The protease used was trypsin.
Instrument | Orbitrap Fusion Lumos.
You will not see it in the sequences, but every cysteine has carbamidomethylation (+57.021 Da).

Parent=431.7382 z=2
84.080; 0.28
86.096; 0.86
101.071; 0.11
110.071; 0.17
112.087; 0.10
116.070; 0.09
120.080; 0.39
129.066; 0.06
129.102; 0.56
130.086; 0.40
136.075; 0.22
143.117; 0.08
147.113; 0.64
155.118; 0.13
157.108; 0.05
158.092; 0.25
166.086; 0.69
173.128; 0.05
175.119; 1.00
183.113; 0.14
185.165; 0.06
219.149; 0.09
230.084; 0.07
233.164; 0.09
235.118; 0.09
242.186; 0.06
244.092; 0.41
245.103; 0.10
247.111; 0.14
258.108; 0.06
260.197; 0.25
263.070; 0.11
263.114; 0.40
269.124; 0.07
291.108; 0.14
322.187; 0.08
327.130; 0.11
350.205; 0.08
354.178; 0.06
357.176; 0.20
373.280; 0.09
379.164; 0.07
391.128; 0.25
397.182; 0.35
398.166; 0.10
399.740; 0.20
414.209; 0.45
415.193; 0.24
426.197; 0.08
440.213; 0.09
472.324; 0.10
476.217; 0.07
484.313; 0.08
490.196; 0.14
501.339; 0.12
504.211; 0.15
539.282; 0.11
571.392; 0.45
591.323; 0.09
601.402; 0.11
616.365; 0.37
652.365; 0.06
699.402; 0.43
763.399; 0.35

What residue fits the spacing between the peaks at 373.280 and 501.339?
A gap of 128.059 fits glutamine (Q), residue mass 128.059.

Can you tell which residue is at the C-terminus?
Lysine, written K.

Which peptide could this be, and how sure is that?
* VM(+15.99)DQILK	confident

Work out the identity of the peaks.
immonium K-NH3: 84.080
immonium L/I: 86.096
immonium Q: 101.071
y1-H2O: 129.102
y1-NH3: 130.086
y1: 147.113
b2-CH4SO: 183.113
y2-H2O: 242.186
b2: 247.111
y2: 260.197
internal-DQI: 357.176
y3: 373.280
internal-M(+15.99)DQ: 391.128
prec-CH4SO²⁺: 399.740
b4-CH4SO: 426.197
y4-NH3: 484.313
b4: 490.196
y4: 501.339
internal-M(+15.99)DQI: 504.211
b5-CH4SO: 539.282
y5: 616.365
b6-CH4SO: 652.365
y6-CH4SO: 699.402
y6: 763.399

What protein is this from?
ATP-dependent RNA helicase (CTI18_00110, A0A2G8I8J8), residues 384 to 390 (other genes whose proteins hold it: 13).